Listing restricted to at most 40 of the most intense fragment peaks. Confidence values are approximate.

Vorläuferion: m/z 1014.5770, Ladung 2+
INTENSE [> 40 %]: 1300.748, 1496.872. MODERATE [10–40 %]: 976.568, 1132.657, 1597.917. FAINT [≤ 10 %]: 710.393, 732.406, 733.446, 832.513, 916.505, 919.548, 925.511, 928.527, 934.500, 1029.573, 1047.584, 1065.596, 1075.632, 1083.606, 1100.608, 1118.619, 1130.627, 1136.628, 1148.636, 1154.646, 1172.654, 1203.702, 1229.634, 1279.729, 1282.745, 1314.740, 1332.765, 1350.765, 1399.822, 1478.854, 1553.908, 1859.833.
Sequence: VSMITPVPAGVGSVTTSILAK - 0.99
Modified residues: none | Chemical formula: C90H158N22O28S | Precursor mass error: +2.9 ppm | Intensity explained: 86% | Protein match: Bifunctional protein FolD (folD, Q189R8) | Neutral mass: 2027.139 Da | Order not shown by the fragments: V1-I4, T15-K21
Fragment matches: 710.393 b7-H2O | 733.446 y7 | 832.513 y8 | 919.548 y9 | 976.568 y10 | 1075.632 y11 | 1132.657 y12 | 1203.702 y13 | 1282.745 y14-H2O | 1300.748 y14 | 1399.822 y15 | 1478.854 y16-H2O | 1496.872 y16 | 1597.917 y17

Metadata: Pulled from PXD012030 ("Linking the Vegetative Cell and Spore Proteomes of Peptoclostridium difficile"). Species: Clostridioides difficile 630. Sample conditions: strain: 630; method: 15N metabolic labelling; ZIC-HILIC fractionation; nanoLC FT-ICR MS/MS. The proteins had been digested by trypsin.